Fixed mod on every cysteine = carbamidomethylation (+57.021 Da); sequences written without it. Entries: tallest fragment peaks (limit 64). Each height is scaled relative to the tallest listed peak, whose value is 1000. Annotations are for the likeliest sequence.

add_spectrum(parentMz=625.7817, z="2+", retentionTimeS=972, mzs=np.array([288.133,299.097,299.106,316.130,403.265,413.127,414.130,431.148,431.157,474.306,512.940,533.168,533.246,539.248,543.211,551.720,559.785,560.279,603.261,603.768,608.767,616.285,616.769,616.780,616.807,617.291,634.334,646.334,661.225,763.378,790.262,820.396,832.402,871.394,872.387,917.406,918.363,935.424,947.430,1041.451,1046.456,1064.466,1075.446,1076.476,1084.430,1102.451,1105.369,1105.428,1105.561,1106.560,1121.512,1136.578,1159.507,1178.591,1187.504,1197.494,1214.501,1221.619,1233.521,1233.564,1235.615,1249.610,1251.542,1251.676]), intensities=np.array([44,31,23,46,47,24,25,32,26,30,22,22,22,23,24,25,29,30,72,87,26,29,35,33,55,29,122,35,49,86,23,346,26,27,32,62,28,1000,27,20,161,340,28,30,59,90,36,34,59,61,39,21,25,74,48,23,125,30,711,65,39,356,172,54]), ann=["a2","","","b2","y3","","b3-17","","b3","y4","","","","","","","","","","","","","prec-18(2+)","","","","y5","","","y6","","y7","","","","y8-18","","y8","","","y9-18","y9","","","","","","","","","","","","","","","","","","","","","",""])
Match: WEN(deam)GECAQKK
Match probability: 99%
Precursor mass error: +7.3 ppm
Explained intensity: 43%
Bonds covered: 7 of 9
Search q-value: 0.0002
From protein: Beta-lactoglobulin (LGB, P02754)
Residues: 77-86
Measured neutral mass: 1249.549 Da
Order not shown by the fragments: Q8-K10

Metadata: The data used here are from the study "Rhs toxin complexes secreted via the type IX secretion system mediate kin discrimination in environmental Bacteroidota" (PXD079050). Sample origin: Chryseobacterium nematophagum. Sample details: material: culture supernatant (secreted proteins); time: overnight culture; extract: TCA precipitation. The protein sample was treated with trypsin for digestion. Analysis was carried out on timsTOF HT.